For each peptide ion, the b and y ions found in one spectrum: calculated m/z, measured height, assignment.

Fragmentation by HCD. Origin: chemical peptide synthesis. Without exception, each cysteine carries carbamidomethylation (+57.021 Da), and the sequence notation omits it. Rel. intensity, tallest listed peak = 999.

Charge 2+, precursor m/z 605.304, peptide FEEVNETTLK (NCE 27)
147.113 60 y1
260.197 30 y2
277.118 679 b2
361.245 50 y3
402.727 10 y7(2+)
406.161 270 b3
462.292 90 y4
467.248 10 y8(2+)
505.229 50 b4
531.769 20 y9(2+)
591.335 70 y5
705.378 430 y6
804.446 360 y7
933.489 999 y8
1062.531 190 y9

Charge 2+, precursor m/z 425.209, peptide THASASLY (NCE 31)
182.081 999 y1
239.114 589 b2
278.130 20 b6(2+)
295.165 70 y2
310.151 350 b3
397.183 150 b4
468.220 150 b5
555.252 310 b6
668.336 50 b7

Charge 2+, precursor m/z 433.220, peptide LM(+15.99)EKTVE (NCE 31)
148.060 999 y1
247.129 120 y2
261.127 190 b2
310.160 50 b5(2+)
348.177 40 y3
376.678 40 y6(2+)
390.169 140 b3
476.271 200 y4
518.264 100 b4
605.314 639 y5
619.312 220 b5
718.380 90 b6
752.349 460 y6

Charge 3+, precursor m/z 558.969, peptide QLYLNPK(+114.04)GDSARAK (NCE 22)
147.113 40 y1
242.150 140 b2
266.664 20 y5(2+)
352.688 30 y7(2+)
405.213 30 b3
473.757 20 y8(2+)
522.283 969 y9(2+)
532.320 60 y5
579.305 829 y10(2+)
632.340 30 b5
635.847 529 y11(2+)
647.347 50 y6
704.369 250 y7
717.378 999 y12(2+)
729.393 30 b6
764.897 30 b13(2+)
773.920 100 y13(2+)
1043.559 20 y9

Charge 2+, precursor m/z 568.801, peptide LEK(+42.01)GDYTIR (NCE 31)
175.119 150 y1
243.134 180 b2
288.203 30 y2
334.174 70 y5(2+)
389.251 90 y3
413.239 110 b3
447.738 370 y7(2+)
552.314 300 y4
667.341 130 y5
724.362 999 y6
894.468 829 y7
1023.511 190 y8

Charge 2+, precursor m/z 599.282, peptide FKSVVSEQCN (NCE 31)
133.061 619 y1
276.171 260 b2
293.091 999 y2
363.203 50 b3
389.211 30 b7(2+)
421.150 290 y3
453.240 60 b8(2+)
462.271 210 b4
533.255 30 b9(2+)
561.340 450 b5
637.225 250 y5
648.372 80 b6
736.293 100 y6
777.414 150 b7
905.473 210 b8
1065.503 100 b9

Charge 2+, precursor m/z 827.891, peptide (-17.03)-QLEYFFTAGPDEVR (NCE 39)
175.119 420 y1
225.123 450 b2
274.187 470 y2
354.166 999 b3
403.230 420 y3
517.229 410 b4
615.310 260 y5
664.298 50 b5
672.331 939 y6
743.368 589 y7
844.416 779 y8
991.484 749 y9
1138.553 290 y10
1301.616 30 y11

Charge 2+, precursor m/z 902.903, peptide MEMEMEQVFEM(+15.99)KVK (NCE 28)
147.113 130 y1
246.181 160 y2
261.090 999 b2
374.276 110 y3
392.131 420 b3
521.173 509 b4
521.312 170 y4
642.820 120 y10(2+)
650.354 200 y5
652.214 100 b5
707.341 160 y11(2+)
772.862 639 y12(2+)
781.257 150 b6
797.423 559 y6
837.383 170 y13(2+)
896.491 370 y7
909.315 130 b7
1008.383 140 b8
1024.550 330 y8
1153.592 410 y9
1155.452 70 b9
1284.633 350 y10
1413.675 270 y11
1544.716 180 y12

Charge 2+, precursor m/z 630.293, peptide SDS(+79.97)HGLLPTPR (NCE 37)
175.119 130 y1
203.066 30 b2
272.172 150 y2
373.219 50 y3
445.764 150 y8(2+)
470.272 769 y4
564.145 40 b5
583.356 440 y5
677.229 30 b6
696.440 300 y6
753.462 999 y7
790.313 10 b7
890.521 50 y8